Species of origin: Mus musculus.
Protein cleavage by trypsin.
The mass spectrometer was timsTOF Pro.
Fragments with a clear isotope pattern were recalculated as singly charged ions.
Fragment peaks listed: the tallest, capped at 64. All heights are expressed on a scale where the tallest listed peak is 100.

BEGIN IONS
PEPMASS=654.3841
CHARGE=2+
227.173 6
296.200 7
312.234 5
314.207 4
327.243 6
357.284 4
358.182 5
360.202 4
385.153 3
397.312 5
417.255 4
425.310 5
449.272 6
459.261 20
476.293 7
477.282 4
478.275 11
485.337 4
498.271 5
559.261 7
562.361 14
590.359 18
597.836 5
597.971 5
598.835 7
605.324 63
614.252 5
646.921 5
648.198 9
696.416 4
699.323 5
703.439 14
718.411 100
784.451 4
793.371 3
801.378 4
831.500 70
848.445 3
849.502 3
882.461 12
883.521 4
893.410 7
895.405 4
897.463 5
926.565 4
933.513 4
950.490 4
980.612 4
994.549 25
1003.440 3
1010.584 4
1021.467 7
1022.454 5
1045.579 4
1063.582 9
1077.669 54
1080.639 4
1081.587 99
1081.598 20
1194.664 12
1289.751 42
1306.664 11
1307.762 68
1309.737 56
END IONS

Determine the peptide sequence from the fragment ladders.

The neutral mass calculated from the precursor m/z 654.3841 and charge 2+ is 1306.754 Da.

The y-ion series, read from the C-terminus, with a start of 19.018 (water plus a proton):
y? 605.324: +586.306 = residues left unassigned
y? 718.411: +113.087 = L/I
y? 831.500: +113.089 = L/I
y? 994.549: +163.049 = Y
y? 1081.587: +87.038 = S
y? 1194.664: +113.077 = L/I
Beyond the last y ion, up to the whole peptide (MH+): 113.10 = L/I

b fragments, read from the N-terminus, starting with one proton (1.007):
b2 227.173: +226.166 = a gap consistent with L/I + L/I
b3 314.207: +87.034 = S
b5 590.359: +276.152 = a gap that may be L/I + Y (this step gives no order)
b6 703.439: +113.080 = L/I
Whole peptide (MH+, less water) minus the last b ion: 586.31 = residues left unassigned

These singly charged ions give only part of the sequence: LLSYLL[586.306]. L = Leu or Ile.

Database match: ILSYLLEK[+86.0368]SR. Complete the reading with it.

The gap of 586.306 is EK[+86.0368]SR, calculated 586.307.
Whole peptide: calculated 1306.750 Da, measured 1306.754.

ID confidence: strong, 85%
Peaks accounted for:
- b_2, 227.173
- b_3-H2O, 296.200
- b_3, 314.207
- b_4-H2O, 459.261
- a_5, 562.361
- b_5, 590.359
- y_9 2+, 597.836
- y_4, 605.324
- b_6, 703.439
- y_5, 718.411
- y_6, 831.500
- y_7, 994.549
- y_8-H2O, 1063.582
- y_8, 1081.587
- y_9, 1194.664
- precursor, 1307.762